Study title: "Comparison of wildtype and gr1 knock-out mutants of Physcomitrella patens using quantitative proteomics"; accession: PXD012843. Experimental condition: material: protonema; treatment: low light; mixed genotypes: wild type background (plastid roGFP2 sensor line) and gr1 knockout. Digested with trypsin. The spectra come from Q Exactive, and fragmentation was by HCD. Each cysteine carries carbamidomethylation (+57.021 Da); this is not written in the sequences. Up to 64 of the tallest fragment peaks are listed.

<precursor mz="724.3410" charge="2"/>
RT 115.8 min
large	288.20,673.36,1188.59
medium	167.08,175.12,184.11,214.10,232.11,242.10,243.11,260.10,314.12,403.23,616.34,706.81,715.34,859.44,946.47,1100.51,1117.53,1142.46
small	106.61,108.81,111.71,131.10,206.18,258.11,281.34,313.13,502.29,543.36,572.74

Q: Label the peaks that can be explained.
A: y_1 (175.12), a_2 (232.11), b_2-H2O (242.10), int AGN (243.11), b_2 (260.10), y_2 (288.20), b_3-H2O (313.13), b_3-NH3 (314.12), y_3 (403.23), y_4 (502.29), y_5 (616.34), y_6 (673.36), parent-H2O 2+ (715.34), y_7 (859.44), y_8 (946.47), y_10-NH3 (1100.51), y_10 (1117.53), b_11-H2O (1142.46), y_11 (1188.59)

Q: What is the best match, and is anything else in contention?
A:
  QMAGNSWGNVDIR: 0.99

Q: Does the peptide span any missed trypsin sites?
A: It has none.

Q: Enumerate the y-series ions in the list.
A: y1, y2, y3, y4, y5, y6, y7, y8, y10 and y11.